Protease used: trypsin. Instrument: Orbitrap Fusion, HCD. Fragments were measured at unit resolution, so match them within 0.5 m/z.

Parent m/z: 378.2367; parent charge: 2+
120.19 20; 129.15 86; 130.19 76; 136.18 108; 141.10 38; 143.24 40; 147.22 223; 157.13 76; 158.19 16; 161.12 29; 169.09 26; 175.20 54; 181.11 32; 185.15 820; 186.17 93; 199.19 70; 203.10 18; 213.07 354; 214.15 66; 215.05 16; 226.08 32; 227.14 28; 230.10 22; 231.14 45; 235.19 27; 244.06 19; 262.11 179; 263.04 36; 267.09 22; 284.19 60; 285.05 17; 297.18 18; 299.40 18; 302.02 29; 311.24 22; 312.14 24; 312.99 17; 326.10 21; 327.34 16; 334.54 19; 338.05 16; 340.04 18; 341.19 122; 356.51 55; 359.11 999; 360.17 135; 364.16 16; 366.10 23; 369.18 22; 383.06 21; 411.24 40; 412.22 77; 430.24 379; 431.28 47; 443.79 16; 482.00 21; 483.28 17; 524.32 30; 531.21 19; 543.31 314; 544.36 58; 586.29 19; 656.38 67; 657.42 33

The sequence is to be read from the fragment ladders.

Taking the precursor at m/z 378.2367 with its charge of 2+, we get a neutral mass of 754.459 Da.

Starting from water plus a proton (19.018), the y series reads from the C-terminus:
y1 147.22: +128.20 = K/Q
y2 262.11: +114.89 = D
y3 359.11: +97.00 = P
y4 430.24: +71.13 = A
y5 543.31: +113.07 = L/I
y6 656.38: +113.07 = L/I
From the final y ion to the whole peptide (MH+): 99.09 = V

So the match is VLIAPDK, and its mass works out to 754.459 Da. The steps do not tell L from I or K from Q, so the letters chosen there are not shown by the ladders.

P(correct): 99%
Assignments: {"y1": 147.22, "y2": 262.11, "y3": 359.11, "y4": 430.24, "y5": 543.31, "y6": 656.38, "b2": 213.07, "y1-H2O": 129.15, "y3-H2O": 341.19, "y4-H2O": 412.22, "a2": 185.15, "y3 isotope": 360.17, "y4 isotope": 431.28, "y5 isotope": 544.36, "y6 isotope": 657.42}